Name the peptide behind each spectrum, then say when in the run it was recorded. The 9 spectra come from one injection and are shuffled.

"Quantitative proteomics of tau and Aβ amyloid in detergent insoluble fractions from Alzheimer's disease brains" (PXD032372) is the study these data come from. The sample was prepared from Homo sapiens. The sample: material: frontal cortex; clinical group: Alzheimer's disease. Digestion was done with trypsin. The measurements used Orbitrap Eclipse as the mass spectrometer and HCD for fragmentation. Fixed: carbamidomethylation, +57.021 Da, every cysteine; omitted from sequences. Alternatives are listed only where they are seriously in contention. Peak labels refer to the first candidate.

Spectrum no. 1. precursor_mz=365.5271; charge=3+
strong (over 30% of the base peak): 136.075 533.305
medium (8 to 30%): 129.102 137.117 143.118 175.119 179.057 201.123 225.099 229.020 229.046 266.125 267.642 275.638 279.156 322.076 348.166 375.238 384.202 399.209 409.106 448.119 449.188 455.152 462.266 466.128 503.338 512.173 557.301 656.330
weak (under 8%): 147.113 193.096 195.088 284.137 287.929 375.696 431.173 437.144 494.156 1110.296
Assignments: 175.119 -> y1; 225.099 -> b2; 375.238 -> y3; 431.173 -> b4-H2O; 449.188 -> b4; 462.266 -> y4; 533.305 -> y5
Leading candidate: SHHSLASSLR
Confidence: 99%
RT (min): 20.6

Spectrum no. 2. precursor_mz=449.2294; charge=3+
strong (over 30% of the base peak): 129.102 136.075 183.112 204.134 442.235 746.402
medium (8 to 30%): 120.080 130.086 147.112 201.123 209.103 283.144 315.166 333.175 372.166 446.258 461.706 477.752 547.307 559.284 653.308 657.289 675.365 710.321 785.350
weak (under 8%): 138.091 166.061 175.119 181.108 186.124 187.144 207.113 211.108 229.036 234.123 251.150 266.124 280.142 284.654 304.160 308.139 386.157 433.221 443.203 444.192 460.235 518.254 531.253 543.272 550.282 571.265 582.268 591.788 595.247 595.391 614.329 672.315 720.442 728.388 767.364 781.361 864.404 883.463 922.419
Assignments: 129.102 -> y1-H2O; 130.086 -> y1-NH3; 136.075 -> Y immonium; 147.112 -> y1; 181.108 -> internal-AH-CO; 186.124 -> y2-H2O; 201.123 -> a2; 204.134 -> y2; 209.103 -> internal-AH; 211.108 -> b2-H2O; 266.124 -> internal-HAG; 280.142 -> internal-AHA; 315.166 -> y3-H2O; 333.175 -> y3; 372.166 -> internal-YAH; 442.235 -> y9²⁺; 443.203 -> internal-YAHA; 446.258 -> y4; 477.752 -> y10²⁺; 547.307 -> y5; 550.282 -> y11-H2O²⁺; 559.284 -> y11²⁺; 582.268 -> b5-H2O; 653.308 -> b6-H2O; 675.365 -> y7; 710.321 -> b7-H2O; 728.388 -> y8-H2O; 746.402 -> y8; 781.361 -> b8-H2O; 883.463 -> y9
Leading candidate: EVYAHAGATLEGK
Confidence: 99%
RT (min): 31.6

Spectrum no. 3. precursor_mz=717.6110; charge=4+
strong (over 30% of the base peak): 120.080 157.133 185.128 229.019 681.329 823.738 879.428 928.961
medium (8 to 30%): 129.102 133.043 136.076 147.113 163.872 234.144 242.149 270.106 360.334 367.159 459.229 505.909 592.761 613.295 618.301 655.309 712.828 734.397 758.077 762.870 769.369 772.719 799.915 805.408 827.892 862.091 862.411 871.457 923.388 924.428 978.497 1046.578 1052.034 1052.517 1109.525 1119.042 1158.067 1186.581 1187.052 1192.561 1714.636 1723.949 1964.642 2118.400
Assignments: 120.080 -> F immonium; 129.102 -> y1-H2O; 133.043 -> C(cam) immonium; 147.113 -> y1; 157.133 -> a2; 185.128 -> b2; 234.144 -> y2; 270.106 -> internal-DPG; 367.159 -> internal-DPGP; 613.295 -> internal-PGPDFV; 769.369 -> b21³⁺; 805.408 -> y8; 823.738 -> y23³⁺; 862.091 -> y24³⁺; 879.428 -> y16²⁺; 928.961 -> y17²⁺; 978.497 -> y18²⁺; 1046.578 -> y10; 1052.034 -> y19²⁺; 1109.525 -> y20²⁺; 1158.067 -> y21²⁺; 1186.581 -> y22²⁺
Leading candidate: ALVDPGPDFVVCDEGHILKNEASAVSK
Confidence: 99%
RT (min): 80.5

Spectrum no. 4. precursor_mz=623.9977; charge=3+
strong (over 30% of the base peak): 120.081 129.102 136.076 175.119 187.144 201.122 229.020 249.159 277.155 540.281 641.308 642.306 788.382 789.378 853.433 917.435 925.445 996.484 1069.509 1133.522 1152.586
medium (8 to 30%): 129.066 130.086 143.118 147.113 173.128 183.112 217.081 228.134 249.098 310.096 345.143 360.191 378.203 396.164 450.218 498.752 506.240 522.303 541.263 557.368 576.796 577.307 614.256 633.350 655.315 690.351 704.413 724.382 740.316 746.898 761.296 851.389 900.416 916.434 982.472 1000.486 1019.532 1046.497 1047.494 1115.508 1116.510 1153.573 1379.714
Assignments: 136.076 -> Y immonium; 175.119 -> y1; 228.134 -> internal-LGG; 249.159 -> a2; 277.155 -> b2; 360.191 -> b3-H2O; 378.203 -> b3; 498.752 -> y9²⁺; 540.281 -> y4; 576.796 -> y11²⁺; 655.315 -> y5; 690.351 -> y14²⁺; 746.898 -> y15²⁺; 851.389 -> y7-NH3; 925.445 -> y8; 996.484 -> y9; 1152.586 -> y11; 1379.714 -> y14
Leading candidate: IYTLGGLGVAGNVDHVER
Confidence: 99%
RT (min): 70.6

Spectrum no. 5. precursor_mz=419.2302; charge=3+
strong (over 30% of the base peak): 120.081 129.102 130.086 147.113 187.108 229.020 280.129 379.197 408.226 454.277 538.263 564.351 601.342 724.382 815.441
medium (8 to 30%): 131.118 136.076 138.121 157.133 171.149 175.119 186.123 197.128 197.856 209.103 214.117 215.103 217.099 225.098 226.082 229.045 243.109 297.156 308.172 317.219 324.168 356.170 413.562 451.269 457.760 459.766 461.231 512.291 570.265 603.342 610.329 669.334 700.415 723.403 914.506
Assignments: 120.081 -> F immonium; 129.102 -> y1-H2O; 130.086 -> y1-NH3; 147.113 -> y1; 186.123 -> internal-NV-CO; 187.108 -> internal-VD-CO; 209.103 -> internal-HA; 214.117 -> internal-NV; 215.103 -> internal-VD; 225.098 -> b2-H2O; 226.082 -> b2-NH3; 243.109 -> b2; 308.172 -> internal-HAV; 317.219 -> y3; 324.168 -> b3-H2O; 356.170 -> internal-FHA; 408.226 -> y7²⁺; 454.277 -> y4; 457.760 -> y8²⁺; 461.231 -> b8-H2O²⁺; 538.263 -> b5-H2O; 601.342 -> y5; 700.415 -> y6; 815.441 -> y7; 914.506 -> y8
Leading candidate: QNVVDVFHAVK
Confidence: 99%
RT (min): 57.9

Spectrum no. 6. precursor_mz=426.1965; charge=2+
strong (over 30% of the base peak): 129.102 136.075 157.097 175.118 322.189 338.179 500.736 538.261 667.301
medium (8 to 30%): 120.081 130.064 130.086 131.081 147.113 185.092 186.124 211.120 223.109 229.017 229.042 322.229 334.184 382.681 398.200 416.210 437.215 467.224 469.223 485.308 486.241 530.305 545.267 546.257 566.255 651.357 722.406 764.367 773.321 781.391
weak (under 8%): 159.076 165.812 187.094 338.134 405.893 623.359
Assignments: 120.081 -> F immonium; 157.097 -> a2; 175.118 -> y1; 185.092 -> b2; 322.189 -> y2; 382.681 -> y6²⁺; 437.215 -> y3; 566.255 -> y4; 667.301 -> y5; 764.367 -> y6
Leading candidate: SPTEDFR
Confidence: 99%
RT (min): 26.4

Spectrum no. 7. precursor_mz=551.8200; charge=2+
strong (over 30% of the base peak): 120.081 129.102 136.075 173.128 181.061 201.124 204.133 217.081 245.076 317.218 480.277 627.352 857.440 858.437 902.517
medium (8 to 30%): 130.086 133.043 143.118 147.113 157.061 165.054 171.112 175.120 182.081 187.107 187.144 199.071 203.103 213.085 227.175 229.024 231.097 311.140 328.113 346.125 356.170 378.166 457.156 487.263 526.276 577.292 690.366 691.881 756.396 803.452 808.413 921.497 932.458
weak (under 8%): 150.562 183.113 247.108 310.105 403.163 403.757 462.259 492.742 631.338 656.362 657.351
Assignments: 129.102 -> y1-H2O; 130.086 -> y1-NH3; 147.113 -> y1; 173.128 -> a2; 183.113 -> b2-H2O; 201.124 -> b2; 462.259 -> y4; 690.366 -> y6; 803.452 -> y7; 902.517 -> y8
Leading candidate: TVVLLDSVEK
Confidence: 99%
Likely also present: DETEFYLGK/2 at m/z 551.26, with 204.133 -> y2; 245.076 -> b2; 317.218 -> y3; 346.125 -> b3; 627.352 -> y5; 756.396 -> y6; 857.440 -> y7
RT (min): 63.3

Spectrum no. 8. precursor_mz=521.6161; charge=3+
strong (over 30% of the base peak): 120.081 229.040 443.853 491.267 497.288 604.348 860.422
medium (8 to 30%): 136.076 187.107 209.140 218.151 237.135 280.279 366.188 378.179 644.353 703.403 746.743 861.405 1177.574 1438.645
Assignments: 120.081 -> F immonium; 209.140 -> a2; 218.151 -> y2; 237.135 -> b2; 366.188 -> b3-H2O; 378.179 -> y3; 491.267 -> y4; 497.288 -> b4; 604.348 -> y5; 644.353 -> b5; 860.422 -> b7
Leading candidate: HVFLFTDVLLCAK
Confidence: 99%
RT (min): 97.9

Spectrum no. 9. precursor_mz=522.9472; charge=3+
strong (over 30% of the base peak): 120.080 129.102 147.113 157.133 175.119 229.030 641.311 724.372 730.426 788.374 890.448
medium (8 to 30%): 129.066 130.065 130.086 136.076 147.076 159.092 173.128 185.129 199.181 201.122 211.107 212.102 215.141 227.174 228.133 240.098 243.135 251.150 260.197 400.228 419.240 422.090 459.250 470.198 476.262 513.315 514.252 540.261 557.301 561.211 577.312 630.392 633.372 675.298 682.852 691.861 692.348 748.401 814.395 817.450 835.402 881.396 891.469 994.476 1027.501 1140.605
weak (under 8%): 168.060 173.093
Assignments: 129.102 -> y1-H2O; 130.086 -> y1-NH3; 147.113 -> y1; 157.133 -> a2; 185.129 -> b2; 260.197 -> y2; 514.252 -> y8²⁺; 682.852 -> y11-H2O²⁺; 691.861 -> y11²⁺; 748.401 -> y12²⁺; 890.448 -> y7; 1027.501 -> y8
Leading candidate: ALELLHNCVQELK
Confidence: 99%
RT (min): 63.2